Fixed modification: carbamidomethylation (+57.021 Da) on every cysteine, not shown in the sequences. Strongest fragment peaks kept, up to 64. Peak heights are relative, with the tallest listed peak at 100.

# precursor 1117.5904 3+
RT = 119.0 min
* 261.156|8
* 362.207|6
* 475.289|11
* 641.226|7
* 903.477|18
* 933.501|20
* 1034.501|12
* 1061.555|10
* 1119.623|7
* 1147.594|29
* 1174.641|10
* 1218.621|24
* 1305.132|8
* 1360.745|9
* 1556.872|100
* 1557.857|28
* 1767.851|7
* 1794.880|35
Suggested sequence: RQQTFLEMIASENFVPVSVLQSQGSVLTNK, very likely, 90%
Monoisotopic mass: 3349.7340 Da | Precursor error: +4.6 ppm | Explained intensity: 84% | Backbone bonds with an ion: 12 of 29 | Measured neutral mass: 3349.749 Da | Stretches of unproven order: R1-E7, S11-V15, P16-V17, S18-V19, S22-V26, N29-K30
Peaks accounted for: 261.156 (y2), 362.207 (y3), 475.289 (y4), 903.477 (b7), 933.501 (y9), 1034.501 (b8), 1061.555 (y10), 1147.594 (b9), 1174.641 (y11), 1218.621 (b10), 1360.745 (y13), 1556.872 (y15), 1794.880 (b15)

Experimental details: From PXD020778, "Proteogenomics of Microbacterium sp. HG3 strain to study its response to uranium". The material is from Microbacterium sp. Recorded for this sample: strain: HG3. Cleavage enzyme: trypsin. Acquisition was done on Q Exactive HF.